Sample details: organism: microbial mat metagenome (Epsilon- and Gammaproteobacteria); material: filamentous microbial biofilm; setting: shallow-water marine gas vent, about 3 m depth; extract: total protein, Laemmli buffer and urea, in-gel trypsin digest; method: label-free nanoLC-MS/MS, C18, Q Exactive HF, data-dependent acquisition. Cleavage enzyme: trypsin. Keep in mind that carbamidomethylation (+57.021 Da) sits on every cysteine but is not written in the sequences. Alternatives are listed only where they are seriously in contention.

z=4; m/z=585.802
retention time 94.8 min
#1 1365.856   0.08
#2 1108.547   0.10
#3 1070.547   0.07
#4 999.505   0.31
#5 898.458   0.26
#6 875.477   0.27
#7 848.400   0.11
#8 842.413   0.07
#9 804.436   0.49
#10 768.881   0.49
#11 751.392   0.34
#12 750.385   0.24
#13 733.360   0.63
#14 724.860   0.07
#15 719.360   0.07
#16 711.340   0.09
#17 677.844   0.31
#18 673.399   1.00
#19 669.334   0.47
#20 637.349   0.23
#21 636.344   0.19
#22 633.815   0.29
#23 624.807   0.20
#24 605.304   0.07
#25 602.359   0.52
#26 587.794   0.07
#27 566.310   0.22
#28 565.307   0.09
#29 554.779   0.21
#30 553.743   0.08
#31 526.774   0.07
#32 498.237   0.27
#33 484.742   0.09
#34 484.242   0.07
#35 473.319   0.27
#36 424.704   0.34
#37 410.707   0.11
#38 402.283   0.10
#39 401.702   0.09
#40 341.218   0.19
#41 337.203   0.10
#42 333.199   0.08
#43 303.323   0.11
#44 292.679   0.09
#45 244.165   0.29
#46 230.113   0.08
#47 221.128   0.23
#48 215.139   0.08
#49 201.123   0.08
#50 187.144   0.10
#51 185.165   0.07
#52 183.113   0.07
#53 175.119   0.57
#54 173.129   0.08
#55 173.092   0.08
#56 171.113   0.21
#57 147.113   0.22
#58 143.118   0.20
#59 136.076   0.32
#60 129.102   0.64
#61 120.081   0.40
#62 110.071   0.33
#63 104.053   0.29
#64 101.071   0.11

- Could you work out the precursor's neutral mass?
  Subtract 1.00728 from the m/z and multiply the result by 4: 2339.179 Da.

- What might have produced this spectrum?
  EAPREQHFITGAQAMAEAVKR
Certainty: very strong, 99%

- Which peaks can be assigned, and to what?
  y1	175.119
y3	402.283
y4	473.319
y5	602.359
y6	673.399
y6++	337.203
y7	804.436
y8	875.477
y19++	1070.547
b6	711.340
b7	848.400
b7++	424.704
b8++	498.237
b9	1108.547
b9++	554.779
b10++	605.304
b11++	633.815
b12++	669.334
b13++	733.360
b14++	768.881
y5-H2O++	292.679
b11-H2O++	624.807
a2	173.092
internal AV-CO	143.118
internal AV	171.113
internal IT-CO	187.144
internal IT	215.139
internal TGA	230.113
immonium Q	101.071
immonium M	104.053
immonium H	110.071
immonium F	120.081